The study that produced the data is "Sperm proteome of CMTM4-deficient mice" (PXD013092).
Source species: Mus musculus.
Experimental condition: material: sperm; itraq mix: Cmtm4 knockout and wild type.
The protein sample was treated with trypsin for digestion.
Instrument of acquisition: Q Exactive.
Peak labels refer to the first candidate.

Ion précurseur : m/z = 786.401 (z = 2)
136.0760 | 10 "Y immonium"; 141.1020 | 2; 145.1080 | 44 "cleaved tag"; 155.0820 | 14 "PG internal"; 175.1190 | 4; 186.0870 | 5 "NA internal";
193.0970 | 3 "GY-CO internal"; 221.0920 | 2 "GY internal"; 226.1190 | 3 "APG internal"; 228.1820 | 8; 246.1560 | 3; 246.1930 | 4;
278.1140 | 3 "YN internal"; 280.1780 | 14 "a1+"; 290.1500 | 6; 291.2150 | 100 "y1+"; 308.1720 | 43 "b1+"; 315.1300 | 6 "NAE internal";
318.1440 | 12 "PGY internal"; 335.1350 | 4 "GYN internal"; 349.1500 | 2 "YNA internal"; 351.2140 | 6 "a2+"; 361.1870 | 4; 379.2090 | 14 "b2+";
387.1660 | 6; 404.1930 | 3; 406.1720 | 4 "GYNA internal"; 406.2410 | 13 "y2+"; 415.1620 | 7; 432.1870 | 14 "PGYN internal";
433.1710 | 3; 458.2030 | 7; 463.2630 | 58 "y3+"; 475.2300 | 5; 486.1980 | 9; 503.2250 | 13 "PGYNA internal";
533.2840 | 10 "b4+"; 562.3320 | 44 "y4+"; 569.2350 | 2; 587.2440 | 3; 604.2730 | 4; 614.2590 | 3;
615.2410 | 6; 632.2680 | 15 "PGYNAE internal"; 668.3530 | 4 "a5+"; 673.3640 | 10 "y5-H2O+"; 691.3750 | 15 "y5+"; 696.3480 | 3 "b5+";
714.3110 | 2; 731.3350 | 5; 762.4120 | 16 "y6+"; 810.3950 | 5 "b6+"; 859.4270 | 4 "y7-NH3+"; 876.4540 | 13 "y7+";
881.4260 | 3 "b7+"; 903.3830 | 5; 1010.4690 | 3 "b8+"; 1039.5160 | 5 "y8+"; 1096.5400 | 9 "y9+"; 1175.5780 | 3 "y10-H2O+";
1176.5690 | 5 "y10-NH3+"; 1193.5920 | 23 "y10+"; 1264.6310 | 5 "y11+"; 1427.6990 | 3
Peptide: [iTRAQ4plex]-YAPGYNAEVGDK[iTRAQ4plex]
Chance of being right: 0.99
PTMs: an iTRAQ 4-plex tag on the N-terminus and an iTRAQ 4-plex tag on K12
Cleavages seen: 11 of 11
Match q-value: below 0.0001
Order not fixed by the main ion series: none